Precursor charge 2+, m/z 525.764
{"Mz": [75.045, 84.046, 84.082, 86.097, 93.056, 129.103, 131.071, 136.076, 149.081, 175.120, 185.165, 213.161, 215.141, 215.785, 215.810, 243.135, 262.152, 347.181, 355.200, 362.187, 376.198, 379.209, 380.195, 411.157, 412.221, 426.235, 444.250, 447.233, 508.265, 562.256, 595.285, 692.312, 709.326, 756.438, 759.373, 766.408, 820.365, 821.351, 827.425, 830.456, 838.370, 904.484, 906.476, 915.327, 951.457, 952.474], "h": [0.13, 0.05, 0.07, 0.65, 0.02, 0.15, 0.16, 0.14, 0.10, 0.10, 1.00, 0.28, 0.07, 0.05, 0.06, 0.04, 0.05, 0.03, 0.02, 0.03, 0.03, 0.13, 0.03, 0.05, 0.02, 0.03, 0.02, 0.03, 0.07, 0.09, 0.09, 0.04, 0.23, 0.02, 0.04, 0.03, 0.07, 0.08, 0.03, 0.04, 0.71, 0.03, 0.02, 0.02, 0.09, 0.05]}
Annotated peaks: y1 +R (175.120), y3 +GF (379.209), y5 +SE (595.285), y6 +N (709.326), y7 +E (838.370), y8 +I (951.457), b2 +VI (213.161), y3-NH3 (362.187), y6-NH3 (692.312), y7-H2O (820.365), y7-NH3 (821.351), a2 (185.165), int IE-CO (215.141), int IE (243.135), imm(E-H2O) (84.046), imm(L/I) (86.097)
Potential peptides:
* VIENSEGFR - 99%
Bond coverage: 6 of 8; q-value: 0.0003; Order taken from the database: S5-E6, G7-F8

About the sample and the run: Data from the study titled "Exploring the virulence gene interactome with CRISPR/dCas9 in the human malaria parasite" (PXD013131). In terms of species, the sample is from Plasmodium falciparum 3D7. Sample details: strain: 3D7. Enzymatic digestion was performed using trypsin. Instrument: Q Exactive HF-X, HCD.